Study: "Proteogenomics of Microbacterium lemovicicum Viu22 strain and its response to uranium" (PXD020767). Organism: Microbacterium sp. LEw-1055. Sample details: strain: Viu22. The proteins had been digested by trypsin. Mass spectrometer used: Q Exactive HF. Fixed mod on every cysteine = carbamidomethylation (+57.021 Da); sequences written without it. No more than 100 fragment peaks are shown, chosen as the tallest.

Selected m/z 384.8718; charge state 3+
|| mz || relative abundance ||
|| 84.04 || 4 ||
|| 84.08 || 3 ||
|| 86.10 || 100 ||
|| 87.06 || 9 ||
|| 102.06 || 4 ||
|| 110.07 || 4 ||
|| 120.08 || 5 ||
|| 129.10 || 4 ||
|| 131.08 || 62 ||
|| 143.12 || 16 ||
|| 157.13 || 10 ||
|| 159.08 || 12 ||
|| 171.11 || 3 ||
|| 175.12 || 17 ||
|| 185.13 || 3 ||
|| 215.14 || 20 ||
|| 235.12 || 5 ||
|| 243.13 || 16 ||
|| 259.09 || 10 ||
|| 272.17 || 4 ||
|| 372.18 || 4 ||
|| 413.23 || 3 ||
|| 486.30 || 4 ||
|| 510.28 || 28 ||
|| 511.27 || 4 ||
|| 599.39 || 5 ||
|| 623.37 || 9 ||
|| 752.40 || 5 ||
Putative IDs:
#1 SALEELPHTR (firm, 99%)
Modified residues: none
Elemental formula: C49H81N15O17
Calculated mass: 1151.5935 Da
Precursor error: +0.1 ppm
Share of listed intensity explained: 84%
Cleavages seen: 6 of 9
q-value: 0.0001
Observed mass: 1151.594 Da
Order taken from the database: S1-A2, L3-E4, H8-T9
Fragment annotation: y_1 175.12 | y_3 413.23 | y_4 510.28 | y_5 623.37 | y_6 752.40 | b_2 159.08 | a_2 131.08 | AL-28 internal 157.13 | AL internal 185.13 | LE-28 internal 215.14 | PH internal 235.12 | LE internal 243.13 | EE internal 259.09 | LEE internal 372.18 | immonium E-18 84.04 | immonium L/I 86.10 | immonium E 102.06 | immonium H 110.07